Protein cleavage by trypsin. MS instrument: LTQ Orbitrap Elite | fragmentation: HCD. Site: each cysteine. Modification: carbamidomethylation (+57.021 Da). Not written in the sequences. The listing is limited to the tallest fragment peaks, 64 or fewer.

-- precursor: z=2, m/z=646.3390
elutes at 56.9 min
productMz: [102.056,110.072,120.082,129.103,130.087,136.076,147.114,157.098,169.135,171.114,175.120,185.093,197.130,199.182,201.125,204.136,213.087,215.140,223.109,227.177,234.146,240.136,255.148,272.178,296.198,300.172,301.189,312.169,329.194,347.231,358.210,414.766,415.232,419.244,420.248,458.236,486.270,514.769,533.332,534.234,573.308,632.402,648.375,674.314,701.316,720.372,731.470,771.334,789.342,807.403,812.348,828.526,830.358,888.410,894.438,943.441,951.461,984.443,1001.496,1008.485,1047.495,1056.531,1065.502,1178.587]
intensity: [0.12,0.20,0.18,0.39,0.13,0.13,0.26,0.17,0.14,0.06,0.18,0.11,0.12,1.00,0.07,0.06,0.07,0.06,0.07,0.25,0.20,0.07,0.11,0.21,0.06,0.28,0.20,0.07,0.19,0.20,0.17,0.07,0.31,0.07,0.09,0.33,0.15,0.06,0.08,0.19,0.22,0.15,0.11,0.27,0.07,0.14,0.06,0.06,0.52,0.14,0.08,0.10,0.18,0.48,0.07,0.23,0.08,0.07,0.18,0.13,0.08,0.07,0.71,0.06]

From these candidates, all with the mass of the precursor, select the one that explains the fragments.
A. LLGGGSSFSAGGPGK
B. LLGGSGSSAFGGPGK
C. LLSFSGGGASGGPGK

Choice A, LLGGGSSFSAGGPGK.

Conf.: firm
Labelled peaks: [(120.082, "imm. F"), (129.103, "y1-H2O"), (130.087, "y1-NH3"), (147.114, "y1"), (199.182, "a2"), (204.136, "y2"), (227.177, "b2"), (301.189, "y3"), (358.210, "y4"), (415.232, "y5"), (486.270, "y6"), (573.308, "y7"), (720.372, "y8"), (807.403, "y9"), (894.438, "y10"), (951.461, "y11"), (1008.485, "y12"), (1047.495, "y13-H2O"), (1065.502, "y13"), (1178.587, "y14")]